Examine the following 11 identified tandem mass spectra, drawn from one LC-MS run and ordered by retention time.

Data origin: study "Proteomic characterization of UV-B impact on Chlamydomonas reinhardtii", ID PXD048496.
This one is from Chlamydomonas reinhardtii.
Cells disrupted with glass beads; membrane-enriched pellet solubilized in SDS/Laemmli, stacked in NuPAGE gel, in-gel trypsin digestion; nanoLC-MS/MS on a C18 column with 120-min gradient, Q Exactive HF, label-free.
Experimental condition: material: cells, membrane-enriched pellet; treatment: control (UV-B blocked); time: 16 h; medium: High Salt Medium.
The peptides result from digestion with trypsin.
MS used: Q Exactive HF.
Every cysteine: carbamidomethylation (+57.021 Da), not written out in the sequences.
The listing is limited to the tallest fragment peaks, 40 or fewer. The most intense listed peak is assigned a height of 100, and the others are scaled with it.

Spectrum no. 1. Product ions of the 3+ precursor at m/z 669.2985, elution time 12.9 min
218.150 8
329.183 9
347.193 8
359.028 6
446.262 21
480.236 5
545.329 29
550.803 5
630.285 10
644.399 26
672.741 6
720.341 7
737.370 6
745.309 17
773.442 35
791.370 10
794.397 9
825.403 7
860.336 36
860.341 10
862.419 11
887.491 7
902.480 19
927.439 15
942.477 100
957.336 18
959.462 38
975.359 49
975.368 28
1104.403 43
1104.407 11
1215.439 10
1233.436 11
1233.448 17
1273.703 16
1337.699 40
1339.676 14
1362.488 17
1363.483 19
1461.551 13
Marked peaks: y2 +AK (218.15), y3 +E (347.19), y4 +V (446.26), y5 +V (545.33), y6 +V (644.40), y7 +E (773.44), y8 +E (902.48), b5 (630.29), b6 +D (745.31), b7 +D (860.34), b8 +D (975.37), b9 +E (1104.41), b10 +E (1233.45), b11 +E (1362.49), b12 +V (1461.55), y3-H2O (329.18), b10-H2O (1215.44), b11-H2O++ (672.74), b11 M+1 (1363.48)
Top candidate: KRDDDDDDEEEVVVEAK, 99%

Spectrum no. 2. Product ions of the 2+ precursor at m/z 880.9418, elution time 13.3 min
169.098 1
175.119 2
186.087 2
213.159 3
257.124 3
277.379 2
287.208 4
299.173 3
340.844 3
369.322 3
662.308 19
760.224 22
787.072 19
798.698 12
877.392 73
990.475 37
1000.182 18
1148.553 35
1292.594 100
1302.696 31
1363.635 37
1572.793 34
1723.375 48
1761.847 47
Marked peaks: y6 (662.31), y8 +SQ (877.39), y9 +L (990.48), y11 +SA (1148.55), y13 +GS (1292.59), y14 +A (1363.64), b2 +VL (213.16), internal GQ (186.09), internal GQA (257.12)
Top candidate: VLGQAGSSALSQNQSGEK, 90%

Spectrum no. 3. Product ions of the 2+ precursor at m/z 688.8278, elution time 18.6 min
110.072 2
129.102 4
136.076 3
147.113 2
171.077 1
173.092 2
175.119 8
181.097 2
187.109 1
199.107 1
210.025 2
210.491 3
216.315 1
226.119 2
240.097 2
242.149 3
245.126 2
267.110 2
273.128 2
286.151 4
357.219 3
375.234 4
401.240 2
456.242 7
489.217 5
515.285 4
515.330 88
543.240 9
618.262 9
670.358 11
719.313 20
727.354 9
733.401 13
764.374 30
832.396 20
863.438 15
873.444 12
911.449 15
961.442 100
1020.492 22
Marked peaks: y1 +R (175.12), y4 +CGP (489.22), y5 +E (618.26), y6 +T (719.31), y7 +L (832.40), y8 +E (961.44)
Top candidate: GASSIELTECGPR, 99%

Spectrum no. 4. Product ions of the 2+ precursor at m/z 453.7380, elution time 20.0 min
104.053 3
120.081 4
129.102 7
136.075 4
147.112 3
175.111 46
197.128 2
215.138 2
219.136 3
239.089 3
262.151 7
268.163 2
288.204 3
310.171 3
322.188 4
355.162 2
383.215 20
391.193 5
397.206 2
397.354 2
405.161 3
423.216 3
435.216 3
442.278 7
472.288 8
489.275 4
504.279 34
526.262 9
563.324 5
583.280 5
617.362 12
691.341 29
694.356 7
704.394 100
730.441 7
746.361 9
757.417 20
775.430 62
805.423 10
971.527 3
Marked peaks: y2 +SR (262.15), y3 +E (391.19), y4 +L (504.28), y5 +L (617.36), y6 +S (704.39), y7 +A (775.43), y7-H2O (757.42), Imm-M (104.05)
Top candidate: MASLLESR, 99%

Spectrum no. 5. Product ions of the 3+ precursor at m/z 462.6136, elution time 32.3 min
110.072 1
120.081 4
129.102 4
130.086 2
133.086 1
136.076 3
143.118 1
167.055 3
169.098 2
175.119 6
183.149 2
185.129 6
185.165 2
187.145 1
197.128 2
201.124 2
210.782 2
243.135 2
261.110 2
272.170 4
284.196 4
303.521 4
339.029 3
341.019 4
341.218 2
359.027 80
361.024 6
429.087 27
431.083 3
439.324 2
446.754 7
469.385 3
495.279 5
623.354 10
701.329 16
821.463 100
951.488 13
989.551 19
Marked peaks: y1 +R (175.12), y2 +P (272.17), y5 +THL (623.35), y7 +PT (821.46), y8++ +A (446.75), y9 +P (989.55), y9++ (495.28), b2 +LA (185.13), b3 +V (284.20), internal PA (169.10), Imm-H (110.07)
Top candidate: LAVLPAPTTHLPR, 99%

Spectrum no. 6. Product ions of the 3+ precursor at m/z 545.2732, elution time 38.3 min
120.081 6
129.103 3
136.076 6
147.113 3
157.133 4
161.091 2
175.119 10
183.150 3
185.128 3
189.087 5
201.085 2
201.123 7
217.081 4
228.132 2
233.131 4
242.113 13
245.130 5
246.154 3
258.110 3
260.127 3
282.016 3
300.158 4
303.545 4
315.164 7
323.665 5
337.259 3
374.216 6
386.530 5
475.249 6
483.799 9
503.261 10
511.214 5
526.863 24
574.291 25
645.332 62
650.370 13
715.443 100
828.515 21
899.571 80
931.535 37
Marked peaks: y1 +R (175.12), y2 +A (246.15), y3 +Q (374.22), y4 +E (503.26), y5 +A (574.29), y6 +A (645.33), b2 +SE (217.08), a2 (189.09), internal STA-H2O (242.11), internal STA (260.13)
Top candidate: SELSSTAEALAAEQAR, 90%

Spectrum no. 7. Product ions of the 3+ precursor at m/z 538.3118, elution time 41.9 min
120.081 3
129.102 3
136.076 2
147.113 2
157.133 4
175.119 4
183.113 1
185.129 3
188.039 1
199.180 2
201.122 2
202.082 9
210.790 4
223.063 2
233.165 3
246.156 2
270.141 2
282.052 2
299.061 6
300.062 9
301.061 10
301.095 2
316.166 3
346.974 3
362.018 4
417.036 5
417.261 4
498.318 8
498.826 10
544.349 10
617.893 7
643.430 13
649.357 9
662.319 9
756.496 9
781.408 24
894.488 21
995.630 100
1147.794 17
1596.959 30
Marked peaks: y1 +R (175.12), y3 +NK (417.26), y5 +LL (643.43), y6 +L (756.50), y9 +PAA (995.63), y9++ (498.32), b2 +SN (202.08), internal AL-CO (157.13), internal AL (185.13)
Top candidate: SNIVGM[Oxidation]PAALLLNKR, 90%

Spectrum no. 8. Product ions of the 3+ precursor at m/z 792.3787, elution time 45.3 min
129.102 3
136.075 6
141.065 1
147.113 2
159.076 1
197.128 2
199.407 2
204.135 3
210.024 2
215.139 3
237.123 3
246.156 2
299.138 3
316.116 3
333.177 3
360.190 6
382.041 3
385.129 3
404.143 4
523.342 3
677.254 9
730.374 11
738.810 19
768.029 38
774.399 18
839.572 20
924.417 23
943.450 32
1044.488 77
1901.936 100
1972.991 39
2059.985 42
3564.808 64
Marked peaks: y1 +K (147.11), y2 +G (204.14), y3 +E (333.18), y13++ (730.37), y19 (1901.94), y20 +A (1972.99), y21 +S (2059.99), b3 +ADE (316.12), y1-H2O (129.10), b4-H2O (385.13), a2 (159.08)
Top candidate: ADESAGGAAADKEAEELAKEVEGK, 90%

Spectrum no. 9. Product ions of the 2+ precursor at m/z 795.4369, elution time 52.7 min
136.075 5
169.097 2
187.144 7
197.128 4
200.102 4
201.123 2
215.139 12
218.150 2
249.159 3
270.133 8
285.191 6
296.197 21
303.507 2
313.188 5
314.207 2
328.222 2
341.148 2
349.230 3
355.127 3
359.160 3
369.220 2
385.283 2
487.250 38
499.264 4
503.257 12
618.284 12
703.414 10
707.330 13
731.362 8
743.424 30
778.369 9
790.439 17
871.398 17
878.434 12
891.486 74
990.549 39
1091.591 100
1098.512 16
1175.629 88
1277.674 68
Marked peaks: y7 (703.41), y8 +S (790.44), y9 +T (891.49), y10 +V (990.55), y11 +T (1091.59), y12 +W (1277.67), b3 +AAG (200.10), b4 +L (313.19), b5 +W (499.26), a4 (285.19), internal TV (201.12)
Top candidate: AAGLWTVTSATGTVVR, 90%

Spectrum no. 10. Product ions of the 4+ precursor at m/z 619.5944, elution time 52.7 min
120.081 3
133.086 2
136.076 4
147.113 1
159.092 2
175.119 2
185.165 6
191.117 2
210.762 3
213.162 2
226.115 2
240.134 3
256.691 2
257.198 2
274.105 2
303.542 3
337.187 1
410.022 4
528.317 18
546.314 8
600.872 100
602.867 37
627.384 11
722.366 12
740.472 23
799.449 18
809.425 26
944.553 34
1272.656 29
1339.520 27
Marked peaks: y1 +K (147.11), y4 +QRP (528.32), y5 +V (627.38), y6 +L (740.47), y8 +GF (944.55), y9++ +M[Oxidation] (546.31), b2 +LV (213.16), a2 (185.17), Imm-F (120.08)
Top candidate: LVAFDNQKQVQIM[Oxidation]GFLVQRPK, 90%

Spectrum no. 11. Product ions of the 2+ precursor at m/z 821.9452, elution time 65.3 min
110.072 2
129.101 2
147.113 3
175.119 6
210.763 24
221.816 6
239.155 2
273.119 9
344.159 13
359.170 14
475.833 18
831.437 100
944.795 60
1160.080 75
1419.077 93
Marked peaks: y1 +K (147.11), y8 (831.44), b3 +SAN (273.12), b4 +A (344.16), y1-H2O (129.10)
Top candidate: SANALLEIPCASGVIK, 90%